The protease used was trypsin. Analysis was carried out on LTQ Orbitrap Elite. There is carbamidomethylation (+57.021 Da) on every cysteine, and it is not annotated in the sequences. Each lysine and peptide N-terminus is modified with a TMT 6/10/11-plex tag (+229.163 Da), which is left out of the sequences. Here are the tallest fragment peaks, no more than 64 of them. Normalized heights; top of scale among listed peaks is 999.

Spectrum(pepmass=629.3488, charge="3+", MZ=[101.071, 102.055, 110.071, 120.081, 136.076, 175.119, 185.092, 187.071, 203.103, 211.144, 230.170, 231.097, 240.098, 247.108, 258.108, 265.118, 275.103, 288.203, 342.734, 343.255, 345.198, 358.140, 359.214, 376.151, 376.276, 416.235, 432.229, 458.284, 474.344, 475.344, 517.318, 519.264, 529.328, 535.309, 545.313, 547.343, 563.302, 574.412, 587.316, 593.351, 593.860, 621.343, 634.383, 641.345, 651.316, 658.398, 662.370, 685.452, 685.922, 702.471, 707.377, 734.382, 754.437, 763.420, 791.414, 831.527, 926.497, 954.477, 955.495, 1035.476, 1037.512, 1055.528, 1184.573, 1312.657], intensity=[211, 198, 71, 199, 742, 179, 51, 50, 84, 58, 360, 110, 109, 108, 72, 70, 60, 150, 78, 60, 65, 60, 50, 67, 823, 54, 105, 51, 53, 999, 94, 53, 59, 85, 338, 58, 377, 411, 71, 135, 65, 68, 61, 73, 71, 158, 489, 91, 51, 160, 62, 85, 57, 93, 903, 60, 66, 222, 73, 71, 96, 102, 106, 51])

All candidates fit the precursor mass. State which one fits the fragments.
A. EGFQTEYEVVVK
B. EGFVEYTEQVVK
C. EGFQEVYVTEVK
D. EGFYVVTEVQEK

It's B: EGFVEYTEQVVK. The matched b and y ions number 7 for A, 12 for B, 6 for C and 5 for D.

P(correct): 0.99
Annotated peaks:
475.344  y2
791.414  b5
376.276  y1
136.076  Y immonium
662.370  b4
574.412  y3
563.302  b3
230.170  whole tag
954.477  b6
101.071  Q immonium
120.081  F immonium
102.055  E immonium
702.471  y4
231.097  internal TE
240.098  internal EQ-18
247.108  internal YT-18
1184.573  b8
1055.528  b7
1037.512  b7-18
763.420  a5
535.309  a3
203.103  internal TE-28
258.108  internal EQ
265.118  internal YT
416.235  b2
359.214  b1